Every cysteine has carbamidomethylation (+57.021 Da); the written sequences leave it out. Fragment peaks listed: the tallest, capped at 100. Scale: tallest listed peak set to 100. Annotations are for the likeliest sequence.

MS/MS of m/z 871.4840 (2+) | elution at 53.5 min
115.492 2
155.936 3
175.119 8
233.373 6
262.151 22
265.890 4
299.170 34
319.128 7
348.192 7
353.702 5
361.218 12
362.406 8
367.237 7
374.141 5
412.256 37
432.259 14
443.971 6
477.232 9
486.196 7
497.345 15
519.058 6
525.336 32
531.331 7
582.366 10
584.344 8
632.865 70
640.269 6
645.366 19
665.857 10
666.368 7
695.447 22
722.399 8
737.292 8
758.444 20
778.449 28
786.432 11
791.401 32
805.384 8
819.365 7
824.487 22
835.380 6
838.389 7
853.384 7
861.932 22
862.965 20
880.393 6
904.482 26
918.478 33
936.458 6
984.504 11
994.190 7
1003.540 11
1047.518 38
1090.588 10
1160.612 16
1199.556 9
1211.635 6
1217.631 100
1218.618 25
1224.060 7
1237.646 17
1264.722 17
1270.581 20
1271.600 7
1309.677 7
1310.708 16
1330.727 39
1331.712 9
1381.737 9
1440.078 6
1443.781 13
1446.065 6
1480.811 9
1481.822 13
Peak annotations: 175.119 = y1; 262.151 = y2; 361.218 = y3; 432.259 = y4; 531.331 = y5; 645.366 = y6; 758.444 = y7; 918.478 = y8; 1047.518 = y9; 1160.612 = y10; 1217.631 = y11; 1330.727 = y12; 665.857 = y12^2; 1443.781 = y13; 722.399 = y13^2; 786.432 = y14^2; 299.170 = b3; 412.256 = b4; 525.336 = b5; 582.366 = b6; 695.447 = b7; 824.487 = b8; 984.504 = b9; 1211.635 = b11; 1310.708 = b12; 1381.737 = b13; 1480.811 = b14; 497.345 = a5; 862.965 = precursor-NH3^2; 1481.822 = b14 13C
First choice: GLQILGLECLNVAVSR
Certainty: almost certain, 99%
PTMs: only the fixed ones | Chemical formula: C75H132N22O23S | Calculated monoisotopic mass: 1740.9556 Da | Explained intensity: 56% | Bonds covered: 14 of 15

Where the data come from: Experimental condition: run type: standard. Peptide fragmentation: HCD. Source: synthetic peptides.